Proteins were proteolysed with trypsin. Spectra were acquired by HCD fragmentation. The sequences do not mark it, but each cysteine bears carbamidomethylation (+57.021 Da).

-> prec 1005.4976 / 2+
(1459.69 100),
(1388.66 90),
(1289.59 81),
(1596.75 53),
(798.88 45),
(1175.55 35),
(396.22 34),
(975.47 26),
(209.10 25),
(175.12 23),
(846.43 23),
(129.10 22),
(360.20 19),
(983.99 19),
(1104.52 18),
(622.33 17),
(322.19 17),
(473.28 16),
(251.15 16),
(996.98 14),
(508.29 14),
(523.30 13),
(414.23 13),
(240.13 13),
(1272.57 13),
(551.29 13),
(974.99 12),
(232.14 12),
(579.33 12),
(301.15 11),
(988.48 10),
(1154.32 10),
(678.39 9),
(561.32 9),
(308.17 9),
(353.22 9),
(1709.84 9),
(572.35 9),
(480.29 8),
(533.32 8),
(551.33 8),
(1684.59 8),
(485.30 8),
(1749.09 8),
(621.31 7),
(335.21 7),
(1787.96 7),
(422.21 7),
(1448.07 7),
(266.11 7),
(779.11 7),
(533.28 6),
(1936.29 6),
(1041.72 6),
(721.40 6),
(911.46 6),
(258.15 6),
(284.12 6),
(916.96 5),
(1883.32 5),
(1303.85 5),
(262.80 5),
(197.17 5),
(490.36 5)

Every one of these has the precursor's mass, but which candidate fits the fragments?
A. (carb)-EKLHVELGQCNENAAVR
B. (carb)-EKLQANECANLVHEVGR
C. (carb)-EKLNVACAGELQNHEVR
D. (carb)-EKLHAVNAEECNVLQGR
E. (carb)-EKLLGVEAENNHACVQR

Choice D ((carb)-EKLHAVNAEECNVLQGR).

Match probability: 0.99
Peak assignments: y1 +R = 175.12; y2 +G = 232.14; y3 +Q = 360.20; y4 +L = 473.28; y5 +V = 572.35; y7 +CN = 846.43; y8 +E = 975.47; y9 +E = 1104.52; y10 +A = 1175.55; y11 +N = 1289.59; y12 +V = 1388.66; y13 +A = 1459.69; y14 +H = 1596.75; y14^2 = 798.88; y15 +L = 1709.84; b2 +(carb)-EK = 301.15; b3 +L = 414.23; b4 +H = 551.29; b5 +A = 622.33; b6 +V = 721.40; y11-NH3 = 1272.57; b2-NH3 = 284.12; b3-H2O = 396.22; b4-H2O = 533.28; a4 = 523.30; p-NH3^2 = 996.98; int(HA) = 209.10; int(LH) = 251.15; int(HAV) = 308.17; int(LHA) = 322.19; int(HAVN) = 422.21